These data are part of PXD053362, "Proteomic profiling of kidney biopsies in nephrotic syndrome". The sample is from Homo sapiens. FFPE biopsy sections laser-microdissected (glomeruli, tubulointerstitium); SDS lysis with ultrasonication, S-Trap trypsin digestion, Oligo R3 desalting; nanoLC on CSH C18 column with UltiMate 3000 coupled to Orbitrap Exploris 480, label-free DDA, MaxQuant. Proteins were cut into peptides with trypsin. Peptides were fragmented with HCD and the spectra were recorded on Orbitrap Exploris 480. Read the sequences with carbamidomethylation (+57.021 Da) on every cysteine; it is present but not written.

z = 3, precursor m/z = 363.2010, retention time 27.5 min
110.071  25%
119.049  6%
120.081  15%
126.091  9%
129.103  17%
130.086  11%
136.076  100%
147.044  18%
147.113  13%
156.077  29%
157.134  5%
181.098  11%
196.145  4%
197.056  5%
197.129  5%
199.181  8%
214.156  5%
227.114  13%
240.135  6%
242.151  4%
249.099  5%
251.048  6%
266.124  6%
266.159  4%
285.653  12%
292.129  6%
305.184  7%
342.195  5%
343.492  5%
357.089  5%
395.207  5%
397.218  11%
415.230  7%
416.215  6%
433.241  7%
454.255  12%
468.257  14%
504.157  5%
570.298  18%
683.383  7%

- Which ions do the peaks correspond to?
  136.076 [Imm-Y]; 110.071 [Imm-H]; 570.298 [y5]; 129.103 [y1-18]; 147.113 [y1]; 454.255 [y8-17^2]; 285.653 [y5^2]; 130.086 [y1-17]; 683.383 [y6]; 305.184 [y3]; 415.230 [y4-18]; 433.241 [y4]; 266.124 [int(HQ)]; 416.215 [y4-17]; 292.129 [b2]; 214.156 [int(QL-28)]; 342.195 [y6^2]; 242.151 [int(QL)]; 266.159 [y7^3]

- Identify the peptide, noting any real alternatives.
  - YQLIHQGTK	99%